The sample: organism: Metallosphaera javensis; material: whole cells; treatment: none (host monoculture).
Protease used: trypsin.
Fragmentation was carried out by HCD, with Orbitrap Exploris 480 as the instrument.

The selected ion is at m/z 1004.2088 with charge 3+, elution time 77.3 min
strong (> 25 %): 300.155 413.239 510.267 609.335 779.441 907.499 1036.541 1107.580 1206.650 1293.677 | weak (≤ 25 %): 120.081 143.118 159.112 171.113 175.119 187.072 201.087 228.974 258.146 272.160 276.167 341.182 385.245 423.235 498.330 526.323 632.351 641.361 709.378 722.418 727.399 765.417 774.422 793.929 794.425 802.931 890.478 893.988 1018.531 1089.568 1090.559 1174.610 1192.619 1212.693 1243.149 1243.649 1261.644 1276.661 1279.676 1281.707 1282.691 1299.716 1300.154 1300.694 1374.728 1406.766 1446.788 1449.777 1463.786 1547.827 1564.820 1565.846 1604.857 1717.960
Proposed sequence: IGEILSNLEK(me)TSFTGLSVAEQGIVSFTR (65%); alternatively IGEILSNLE(me)KTSFTGLSVAEQGIVSFTR (20%); alternatively something unlisted (15%)
Neutral mass: 3009.605 Da
Ion assignments, assuming the first: 120.08 Imm-F, 143.12 a2, 171.11 b2, 175.12 y1, 187.07 GE internal, 201.09 AE internal, 258.15 GLS internal, 272.16 a3, 276.17 y2, 300.16 b3, 385.25 a4, 413.24 b4, 423.24 y3, 498.33 a5, 510.27 y4, 526.32 b5, 609.34 y5, 641.36 b12-18^2, 722.42 y6, 727.40 b7, 765.42 b14-18^2, 774.42 b14^2, 779.44 y7, 793.93 b15-18^2, 794.43 b15-18^2+i, 802.93 b15^2, 890.48 y8-17, 893.99 b17-18^2, 907.50 y8, 1018.53 y9-18, 1036.54 y9, 1089.57 y10-18, 1090.56 y10-17, 1107.58 y10, 1206.65 y11, 1212.69 b11, 1243.15 y23^2, 1243.65 y23^2+i, 1276.66 y12-17, 1281.71 b12-18, 1282.69 b12-17, 1293.68 y12, 1299.72 b12, 1406.77 y13, 1446.79 b13, 1463.79 y14, 1547.83 b14, 1564.82 y15, 1604.86 b15